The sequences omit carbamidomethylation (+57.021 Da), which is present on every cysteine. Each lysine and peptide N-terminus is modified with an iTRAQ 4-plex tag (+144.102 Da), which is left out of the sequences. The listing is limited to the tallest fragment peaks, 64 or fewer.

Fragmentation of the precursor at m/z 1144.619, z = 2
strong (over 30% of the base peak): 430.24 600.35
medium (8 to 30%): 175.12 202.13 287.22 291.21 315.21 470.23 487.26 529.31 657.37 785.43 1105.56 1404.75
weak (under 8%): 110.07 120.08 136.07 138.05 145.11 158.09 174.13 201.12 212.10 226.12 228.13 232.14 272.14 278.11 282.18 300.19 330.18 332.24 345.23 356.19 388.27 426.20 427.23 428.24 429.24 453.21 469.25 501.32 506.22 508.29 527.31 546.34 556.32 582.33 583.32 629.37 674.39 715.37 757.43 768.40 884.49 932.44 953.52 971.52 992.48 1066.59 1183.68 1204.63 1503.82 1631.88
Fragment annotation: 136.07 immonium Y | 145.11 whole tag | 158.09 y(1)-NH3 | 174.13 a(1) | 175.12 y(1) | 201.12 int SL | 202.13 b(1) | 228.13 int VQ | 272.14 y(2)-NH3 | 278.11 int NY | 282.18 int VSL-H2O | 287.22 a(2) | 300.19 int VSL | 315.21 b(2) | 356.19 int VQQ | 430.24 b(3) | 469.25 y(4)-H2O | 470.23 y(4)-NH3 | 487.26 y(4) | 501.32 a(4) | 506.22 int INYD | 529.31 b(4) | 582.33 y(5)-H2O | 583.32 y(5)-NH3 | 600.35 y(5) | 629.37 a(5) | 657.37 b(5) | 715.37 y(6) | 757.43 a(6) | 768.40 b(6)-NH3 | 785.43 b(6) | 884.49 b(7) | 953.52 b(8)-H2O | 971.52 b(8) | 992.48 y(8) | 1066.59 b(9)-H2O | 1105.56 y(9) | 1183.68 b(10) | 1204.63 y(10) | 1404.75 y(12) | 1503.82 y(13) | 1631.88 y(14)
Interpretation: GIDVQQVSLVINYDLPTNR
ID confidence: 99%
Other candidates: none
Formula: C98[13C]3H166N27[15N]O32; Calculated monoisotopic mass: 2287.2294 Da; Matched intensity: 85%; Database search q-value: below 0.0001; Measured neutral mass: 2287.223 Da

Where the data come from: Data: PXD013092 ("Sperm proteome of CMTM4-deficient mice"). Source species: Mus musculus. Conditions of this sample: material: sperm; itraq mix: Cmtm4 knockout and wild type. enzyme=trypsin. The instrument was Q Exactive.